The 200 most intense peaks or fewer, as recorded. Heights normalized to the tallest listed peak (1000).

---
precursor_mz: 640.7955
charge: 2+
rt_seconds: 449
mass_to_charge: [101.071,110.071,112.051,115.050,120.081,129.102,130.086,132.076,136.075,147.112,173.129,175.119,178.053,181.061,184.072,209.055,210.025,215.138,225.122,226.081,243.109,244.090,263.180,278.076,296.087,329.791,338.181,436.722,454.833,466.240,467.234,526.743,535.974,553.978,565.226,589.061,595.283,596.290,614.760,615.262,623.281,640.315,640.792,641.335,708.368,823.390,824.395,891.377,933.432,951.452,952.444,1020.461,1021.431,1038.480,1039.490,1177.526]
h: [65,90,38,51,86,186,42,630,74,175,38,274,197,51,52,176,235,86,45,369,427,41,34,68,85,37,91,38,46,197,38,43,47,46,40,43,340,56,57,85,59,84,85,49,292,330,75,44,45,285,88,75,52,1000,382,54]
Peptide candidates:
1. NQSQDLEQYR	99%
Mods: none | Molecular formula: C52H81N17O21 | Calculated mass: 1279.5793 Da | Error: -2.2 ppm | Bonds covered: 8 of 9 | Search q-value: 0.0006 | From protein: Nucleoprotein TPR/MLP1-2 domain-containing protein (DDB_G0288073, Q54JG6) | Location: 791-800 | Protein's organism: Dictyostelium discoideum
Fragment ions:
- immonium Q, 101.071
- immonium Y, 136.075
- y1, 175.119
- b2-NH3, 226.081
- b2, 243.109
- y2, 338.181
- y3, 466.240
- y4, 595.283
- y4 13C, 596.290
- precursor²⁺, 640.792
- y5, 708.368
- y6, 823.390
- y6 13C, 824.395
- y7-H2O, 933.432
- y7, 951.452
- y8, 1038.480
- y8 13C, 1039.490

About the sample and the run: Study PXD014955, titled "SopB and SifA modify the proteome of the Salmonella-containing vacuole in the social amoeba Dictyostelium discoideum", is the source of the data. Organisms in this study: Dictyostelium discoideum and Salmonella enterica subsp. enterica serovar Typhimurium str. 14028S. The study asks how the Salmonella Typhimurium effectors SopB and SifA remodel the Salmonella-containing vacuole in the amoeba Dictyostelium discoideum. Fractions enriched in the vacuoles were isolated from amoebae infected with wild-type, sopB or sifA bacteria and analysed by gel-fractionated shotgun proteomics. Conditions of this sample: fraction: gel slice 2. Digestion: trypsin. MS2 spectra: HCD, acquired on Q Exactive.